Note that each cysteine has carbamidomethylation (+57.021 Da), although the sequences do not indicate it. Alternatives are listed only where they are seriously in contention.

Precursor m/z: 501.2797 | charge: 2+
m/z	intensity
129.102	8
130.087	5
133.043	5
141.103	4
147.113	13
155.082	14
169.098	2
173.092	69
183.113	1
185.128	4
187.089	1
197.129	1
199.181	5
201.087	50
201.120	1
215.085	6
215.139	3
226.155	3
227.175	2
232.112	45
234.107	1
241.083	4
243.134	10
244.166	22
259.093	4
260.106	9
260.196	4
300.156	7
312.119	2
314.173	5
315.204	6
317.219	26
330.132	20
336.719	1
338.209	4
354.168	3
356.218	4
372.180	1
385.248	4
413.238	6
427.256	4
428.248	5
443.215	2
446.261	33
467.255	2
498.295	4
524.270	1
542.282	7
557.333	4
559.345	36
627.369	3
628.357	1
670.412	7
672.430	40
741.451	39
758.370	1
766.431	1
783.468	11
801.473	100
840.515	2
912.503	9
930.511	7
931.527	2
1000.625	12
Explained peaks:
* 129.102 = y1-H2O
* 130.087 = y1-NH3
* 147.113 = y1
* 173.092 = a2
* 199.181 = internal-LI-CO
* 201.087 = b2
* 215.139 = internal-EL-CO
* 227.175 = internal-LI
* 241.083 = internal-EE-H2O
* 243.134 = internal-EL
* 259.093 = internal-EE
* 260.196 = y2
* 300.156 = internal-IEG
* 312.119 = b3-H2O
* 317.219 = y3
* 330.132 = b3
* 336.719 = y6^2+
* 338.209 = internal-ELI-H2O
* 354.168 = internal-EEL-H2O
* 356.218 = internal-ELI
* 372.180 = internal-EEL
* 413.238 = internal-LIEG
* 428.248 = y4-H2O
* 443.215 = b4
* 446.261 = y4
* 559.345 = y5
* 672.430 = y6
* 783.468 = y7-H2O
* 801.473 = y7
* 912.503 = y8-H2O
* 930.511 = y8
Suggested sequence: AEELIEGIK
Est. probability: 99%
Modified residues: none
Formula: C44H76N10O16
Calculated monoisotopic mass: 1000.5441 Da
Precursor error: +0.8 ppm
Explained intensity: 69%
Backbone bonds with an ion: 8 of 8
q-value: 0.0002
Organism: Trichoplusia ni
Neutral mass: 1000.545 Da

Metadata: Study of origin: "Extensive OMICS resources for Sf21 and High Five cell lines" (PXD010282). Species in the dataset: Spodoptera frugiperda and Trichoplusia ni. Recorded for this sample: strain: High Five; material: cells; extract: tryptic peptides, high pH reversed-phase prefractionated; method: MaxQuant Andromeda peak list, HCD FTMS. The proteins were cleaved with trypsin. Peaks come from MaxQuant's processed lists, in which most multiply charged fragments are given as 1+.